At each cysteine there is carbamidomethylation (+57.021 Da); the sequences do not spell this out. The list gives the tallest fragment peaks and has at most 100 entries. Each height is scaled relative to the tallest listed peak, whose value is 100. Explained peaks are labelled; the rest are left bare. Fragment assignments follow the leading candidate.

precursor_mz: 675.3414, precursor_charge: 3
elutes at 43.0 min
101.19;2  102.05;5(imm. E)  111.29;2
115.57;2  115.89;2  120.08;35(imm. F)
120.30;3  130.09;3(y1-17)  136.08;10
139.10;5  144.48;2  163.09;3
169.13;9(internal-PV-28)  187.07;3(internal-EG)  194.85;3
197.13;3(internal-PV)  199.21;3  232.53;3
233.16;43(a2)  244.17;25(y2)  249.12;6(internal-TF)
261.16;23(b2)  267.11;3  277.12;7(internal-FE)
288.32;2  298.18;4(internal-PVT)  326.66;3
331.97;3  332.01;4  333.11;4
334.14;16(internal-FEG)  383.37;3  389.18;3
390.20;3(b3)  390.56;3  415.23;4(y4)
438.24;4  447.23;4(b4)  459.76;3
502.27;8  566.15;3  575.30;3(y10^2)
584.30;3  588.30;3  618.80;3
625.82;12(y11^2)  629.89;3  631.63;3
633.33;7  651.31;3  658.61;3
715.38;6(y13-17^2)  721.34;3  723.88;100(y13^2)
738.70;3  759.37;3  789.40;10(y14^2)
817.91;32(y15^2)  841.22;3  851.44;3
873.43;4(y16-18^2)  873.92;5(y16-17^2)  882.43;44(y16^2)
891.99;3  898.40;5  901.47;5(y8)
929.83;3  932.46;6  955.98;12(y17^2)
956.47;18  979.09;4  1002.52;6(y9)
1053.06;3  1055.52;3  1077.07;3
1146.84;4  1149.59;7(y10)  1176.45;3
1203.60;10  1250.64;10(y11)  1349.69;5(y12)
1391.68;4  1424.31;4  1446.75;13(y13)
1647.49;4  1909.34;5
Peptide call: IFEGMPVTFTCRVAGNPK [99%]
Mods: only the fixed ones
Precursor error: +0.2 ppm
Matched intensity: 69%
Bonds covered: 12 of 17

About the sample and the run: The sample was sourced from Homo sapiens. The peptides come from proteins digested with trypsin. Note that fragmentation was by HCD.